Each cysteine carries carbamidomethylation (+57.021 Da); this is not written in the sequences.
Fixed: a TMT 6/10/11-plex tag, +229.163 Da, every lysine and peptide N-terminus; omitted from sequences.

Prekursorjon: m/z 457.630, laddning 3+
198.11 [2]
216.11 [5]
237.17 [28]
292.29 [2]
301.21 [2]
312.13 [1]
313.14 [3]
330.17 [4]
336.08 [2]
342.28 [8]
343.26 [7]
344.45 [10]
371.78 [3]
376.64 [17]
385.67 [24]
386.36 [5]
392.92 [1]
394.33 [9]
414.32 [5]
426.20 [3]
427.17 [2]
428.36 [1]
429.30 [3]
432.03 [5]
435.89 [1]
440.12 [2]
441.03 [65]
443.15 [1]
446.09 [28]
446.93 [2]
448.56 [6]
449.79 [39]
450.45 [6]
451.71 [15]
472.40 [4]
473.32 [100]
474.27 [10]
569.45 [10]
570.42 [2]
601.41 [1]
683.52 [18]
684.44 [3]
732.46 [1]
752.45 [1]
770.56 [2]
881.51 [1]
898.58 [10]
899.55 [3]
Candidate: LLINSQPK 0.99
Formula: C57[13C]8H113N13[15N]2O16
Theoretical neutral mass: 1369.8699 Da
Intensity explained: 76%
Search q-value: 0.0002
Precursor neutral mass: 1369.868 Da
Marked peaks: 237.17: y(2)^2+, 301.21: y(3)^2+, 342.28: b(4)^2+, 344.45: y(4)^2+, 376.64: b(5)-18^2+, 385.67: b(5)^2+, 441.03: b(6)-18^2+, 449.79: b(6)^2+, 451.71: parent-18^3+, 473.32: y(2), 474.27: y(2) isotope, 569.45: b(3), 570.42: b(3) isotope, 683.52: b(4), 684.44: b(4) isotope, 770.56: b(5), 898.58: b(6), 899.55: b(6) isotope

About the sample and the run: The origin of the sample is Homo sapiens. Experimental condition: fraction: 5. Enzyme used for proteolysis: trypsin. Acquisition details: instrument Orbitrap Fusion Lumos, fragmentation CID. Fragment m/z values are accurate only to about 0.5.